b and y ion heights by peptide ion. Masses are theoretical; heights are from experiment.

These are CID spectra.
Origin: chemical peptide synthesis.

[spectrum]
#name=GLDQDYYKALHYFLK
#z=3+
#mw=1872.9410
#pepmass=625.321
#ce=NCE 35
286.14 (2) = b3+
354.20 (2) = y5++
407.27 (1) = y3+
446.26 (1) = y7++
510.31 (1) = y8++
529.23 (2) = b5+
570.33 (5) = y4+
591.84 (2) = y9++
652.82 (2) = b11++
673.37 (8) = y10++
707.39 (7) = y5+
730.88 (15) = y11++
794.91 (18) = y12++
807.88 (3) = b13++
820.47 (2) = y6+
852.43 (100) = y13++
855.35 (2) = b7+
864.43 (7) = b14++
891.51 (2) = y7+
1054.48 (2) = b9+

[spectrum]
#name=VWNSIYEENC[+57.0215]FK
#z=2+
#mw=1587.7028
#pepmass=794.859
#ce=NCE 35
286.15 (7) = b2+
294.18 (2) = y2+
400.20 (5) = b3+
454.21 (4) = y3+
487.23 (4) = b4+
568.25 (11) = y4+
600.31 (17) = b5+
652.28 (2) = y10++
697.30 (12) = y5+
745.32 (11) = y11++
763.38 (8) = b6+
826.34 (22) = y6+
892.42 (4) = b7+
989.40 (100) = y7+
1021.46 (5) = b8+
1102.49 (10) = y8+
1135.51 (2) = b9+
1189.52 (15) = y9+
1295.54 (2) = b10+
1303.56 (22) = y10+
1442.60 (2) = b11+

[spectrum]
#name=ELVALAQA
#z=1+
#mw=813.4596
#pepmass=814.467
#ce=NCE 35
243.13 (1) = b2+
289.15 (2) = y3+
342.20 (2) = b3+
402.23 (8) = y4+
413.24 (8) = b4+
473.27 (12) = y5+
526.32 (42) = b5+
572.34 (6) = y6+
597.36 (100) = b6+
685.42 (2) = y7+
725.42 (92) = b7+

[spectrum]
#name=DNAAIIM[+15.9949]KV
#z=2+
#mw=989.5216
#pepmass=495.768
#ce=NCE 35
230.08 (37) = b2+
246.18 (20) = y2+
301.11 (37) = b3+
310.20 (1) = y5++
345.71 (2) = y6++
372.15 (47) = b4+
381.23 (10) = y7++
393.22 (34) = y3+
437.23 (54) = b8++
438.25 (24) = y8++
485.24 (59) = b5+
506.30 (100) = y4+
598.32 (22) = b6+
619.38 (76) = y5+
690.42 (62) = y6+
745.35 (21) = b7+
761.46 (59) = y7+
873.45 (32) = b8+
875.50 (1) = y8+

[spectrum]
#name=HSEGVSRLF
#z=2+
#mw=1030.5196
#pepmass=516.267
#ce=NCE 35
166.09 (6) = y1+
225.10 (57) = b2+
279.17 (3) = y2+
354.14 (9) = b3+
377.19 (19) = b7++
411.16 (10) = b4+
433.73 (50) = b8++
435.27 (6) = y3+
447.74 (2) = y8++
510.23 (16) = b5+
522.30 (18) = y4+
597.26 (4) = b6+
621.37 (7) = y5+
678.39 (60) = y6+
753.36 (3) = b7+
807.44 (100) = y7+
866.45 (6) = b8+
894.47 (80) = y8+

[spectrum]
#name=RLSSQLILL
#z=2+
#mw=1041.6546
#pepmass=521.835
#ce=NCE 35
245.19 (53) = y2+
270.19 (2) = b2+
343.20 (2) = b6++
357.22 (1) = b3+
358.27 (4) = y3+
399.75 (100) = b7++
456.29 (57) = b8++
471.35 (2) = y4+
572.32 (4) = b5+
685.40 (28) = b6+
686.44 (8) = y6+
798.48 (60) = b7+
911.57 (23) = b8+

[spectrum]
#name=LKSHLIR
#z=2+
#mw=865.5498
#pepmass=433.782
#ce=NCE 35
175.12 (4) = y1+
242.19 (20) = b2+
288.20 (4) = y2+
313.19 (8) = y5++
377.24 (24) = y6++
401.29 (12) = y3+
538.35 (20) = y4+
625.38 (100) = y5+
692.45 (4) = b6+

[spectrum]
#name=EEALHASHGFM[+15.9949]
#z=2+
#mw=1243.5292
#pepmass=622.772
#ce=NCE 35
259.09 (5) = b2+
313.12 (16) = y2+
326.16 (4) = b6++
330.13 (12) = b3+
369.67 (1) = b7++
370.14 (20) = y3+
401.67 (25) = y7++
438.20 (7) = b8++
443.21 (15) = b4+
458.21 (100) = y8++
466.71 (11) = b9++
493.73 (81) = y9++
507.20 (17) = y4+
540.25 (33) = b10++
558.25 (36) = y10++
580.27 (27) = b5+
594.23 (33) = y5+
651.31 (17) = b6+
665.27 (48) = y6+
738.34 (17) = b7+
802.33 (69) = y7+
875.40 (20) = b8+
915.41 (17) = y8+
932.42 (12) = b9+
986.45 (13) = y9+
1079.49 (29) = b10+

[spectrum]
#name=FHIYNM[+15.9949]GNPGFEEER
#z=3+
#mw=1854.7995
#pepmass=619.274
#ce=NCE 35
285.13 (3) = b2+
304.16 (3) = y2+
355.16 (1) = y5++
398.22 (3) = b3+
411.68 (8) = b6++
432.20 (97) = y7++
433.20 (16) = y3+
440.19 (4) = b7++
489.22 (18) = y8++
497.22 (97) = b8++
517.73 (3) = y9++
545.74 (3) = b9++
561.28 (7) = b4+
562.25 (24) = y4+
574.25 (9) = b10++
591.25 (8) = y10++
648.27 (16) = y11++
675.32 (4) = b5+
709.32 (12) = y5+
712.31 (6) = b12++
729.80 (2) = y12++
766.34 (9) = y6+
776.83 (4) = b13++
786.34 (2) = y13++
822.36 (4) = b6+
841.35 (3) = b14++
854.87 (2) = y14++
863.39 (100) = y7+
879.38 (3) = b7+
977.43 (6) = y8+
993.42 (31) = b8+
1034.45 (2) = y9+

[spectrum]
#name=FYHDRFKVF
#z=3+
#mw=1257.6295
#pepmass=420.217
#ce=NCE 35
166.09 (5) = y1+
265.15 (2) = y2+
311.14 (5) = b2+
348.71 (5) = y5++
360.17 (2) = b5++
393.25 (2) = y3+
406.23 (7) = y6++
448.20 (2) = b3+
474.76 (100) = y7++
497.75 (4) = b7++
547.28 (6) = b8++
556.29 (28) = y8++
563.22 (2) = b4+